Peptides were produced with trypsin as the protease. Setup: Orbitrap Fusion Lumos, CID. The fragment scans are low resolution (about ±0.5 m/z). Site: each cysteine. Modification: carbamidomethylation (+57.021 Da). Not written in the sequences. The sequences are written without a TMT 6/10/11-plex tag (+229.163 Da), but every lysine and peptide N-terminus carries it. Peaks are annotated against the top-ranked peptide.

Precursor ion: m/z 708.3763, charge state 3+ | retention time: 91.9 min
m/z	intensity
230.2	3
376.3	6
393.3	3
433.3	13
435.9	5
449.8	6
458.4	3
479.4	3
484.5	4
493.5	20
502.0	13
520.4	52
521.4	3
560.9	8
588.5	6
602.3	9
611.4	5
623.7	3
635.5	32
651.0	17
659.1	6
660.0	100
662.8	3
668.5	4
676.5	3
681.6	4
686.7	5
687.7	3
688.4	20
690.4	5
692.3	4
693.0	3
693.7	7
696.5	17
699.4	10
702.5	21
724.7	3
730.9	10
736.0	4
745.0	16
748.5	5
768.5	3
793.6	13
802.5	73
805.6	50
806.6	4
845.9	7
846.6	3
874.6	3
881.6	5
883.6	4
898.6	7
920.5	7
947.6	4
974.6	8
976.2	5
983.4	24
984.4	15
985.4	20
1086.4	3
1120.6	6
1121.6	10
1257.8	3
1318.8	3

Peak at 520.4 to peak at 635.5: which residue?
A gap of 115.1 fits aspartate (D), residue mass 115.0.

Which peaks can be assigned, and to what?
376.3 → y1 +K
433.3 → y2 +G
520.4 → y3 +S
635.5 → y4 +D
748.5 → y5 +L
805.6 → y6 +G
920.5 → y7 +D
393.3 → b5(2+)
898.6 → b6 +I
449.8 → b6(2+)
493.5 → b7(2+) +S
602.3 → b8(2+) +W[+31.9898]
1318.8 → b9 +D
660.0 → b9(2+)
688.4 → b10(2+) +G
745.0 → b11(2+) +L
802.5 → b12(2+) +D
845.9 → b13(2+) +S
874.6 → b14(2+) +G
1120.6 → y8-18
1121.6 → y8-17
560.9 → y8-18(2+)
768.5 → b5-17
651.0 → b9-18(2+)
736.0 → b11-18(2+)
793.6 → b12-18(2+)
702.5 → p-18(3+)
521.4 → y3 iso1
806.6 → y6 iso1

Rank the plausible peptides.
NRPTSISW[+31.9898]DGLDSGK
Confidence in the match: 90%
Alternative assignments: none close

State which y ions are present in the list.
y1, y2, y3, y4, y5, y6 and y7.